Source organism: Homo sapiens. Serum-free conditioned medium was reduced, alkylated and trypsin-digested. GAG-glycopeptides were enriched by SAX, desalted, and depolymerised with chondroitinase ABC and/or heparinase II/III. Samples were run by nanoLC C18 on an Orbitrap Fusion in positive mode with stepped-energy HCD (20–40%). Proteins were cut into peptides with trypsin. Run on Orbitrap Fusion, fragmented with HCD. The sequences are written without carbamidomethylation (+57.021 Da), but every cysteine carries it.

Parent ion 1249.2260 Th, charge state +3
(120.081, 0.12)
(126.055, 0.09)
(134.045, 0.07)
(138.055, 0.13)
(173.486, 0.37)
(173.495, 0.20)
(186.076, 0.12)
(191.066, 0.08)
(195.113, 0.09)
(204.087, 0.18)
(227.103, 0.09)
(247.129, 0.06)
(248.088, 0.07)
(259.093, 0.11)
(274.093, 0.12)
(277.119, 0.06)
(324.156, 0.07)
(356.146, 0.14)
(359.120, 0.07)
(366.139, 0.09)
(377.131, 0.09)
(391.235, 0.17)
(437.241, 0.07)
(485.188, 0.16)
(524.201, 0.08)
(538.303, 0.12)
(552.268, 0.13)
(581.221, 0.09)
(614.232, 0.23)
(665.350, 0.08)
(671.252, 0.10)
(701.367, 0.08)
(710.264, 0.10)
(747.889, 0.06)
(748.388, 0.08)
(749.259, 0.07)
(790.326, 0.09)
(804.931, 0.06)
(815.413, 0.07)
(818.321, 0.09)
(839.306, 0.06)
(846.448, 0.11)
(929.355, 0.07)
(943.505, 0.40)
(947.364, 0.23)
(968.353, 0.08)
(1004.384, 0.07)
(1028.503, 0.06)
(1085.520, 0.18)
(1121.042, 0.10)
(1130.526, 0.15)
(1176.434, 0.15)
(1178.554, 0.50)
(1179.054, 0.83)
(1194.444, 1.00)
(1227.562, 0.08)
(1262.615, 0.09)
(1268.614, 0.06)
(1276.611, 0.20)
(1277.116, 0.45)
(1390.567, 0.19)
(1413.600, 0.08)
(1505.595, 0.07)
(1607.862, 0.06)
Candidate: PPPVFYNKPPEIDITCWDADPVPEEEEGFEGGD
Est. probability: 0.99
Lower-ranked matches: none found
Molecular formula: C169H237N37O58S | Cleavages seen: 21 of 32 | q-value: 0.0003 | Species: Homo sapiens | Termini: one end was not made by the enzyme | Order not shown by the fragments: P3-V4, P9-D13, T15-D18, P21-V22, P23-E24
Labelled peaks:
m/z 134.045: y1
m/z 191.066: y2
m/z 248.088: y3
m/z 377.131: y4
m/z 524.201: y5
m/z 581.221: y6
m/z 710.264: y7
m/z 839.306: y8
m/z 968.353: y9
m/z 1194.444: y11
m/z 1390.567: y13
m/z 1505.595: y14
m/z 195.113: b2
m/z 391.235: b4
m/z 538.303: b5
m/z 701.367: b6
m/z 815.413: b7
m/z 943.505: b8
m/z 747.889: b13^2
m/z 1607.862: b14
m/z 1085.520: b18^2
m/z 1121.042: b19^2
m/z 1178.554: b20^2
m/z 1276.611: b22^2
m/z 359.120: y4-H2O
m/z 1176.434: y11-H2O
m/z 227.103: int. PE
m/z 259.093: int. EE
m/z 277.119: int. FE
m/z 324.156: int. PPE
m/z 356.146: int. PEE
m/z 437.241: int. PPEI
m/z 485.188: int. PEEE
m/z 552.268: int. PPEID
m/z 614.232: int. PEEEE
m/z 665.350: int. PPEIDI
m/z 671.252: int. PEEEEG
m/z 120.081: F immonium
m/z 748.388: b13^2 M+1
m/z 1179.054: b20^2 M+1
m/z 1277.116: b22^2 M+1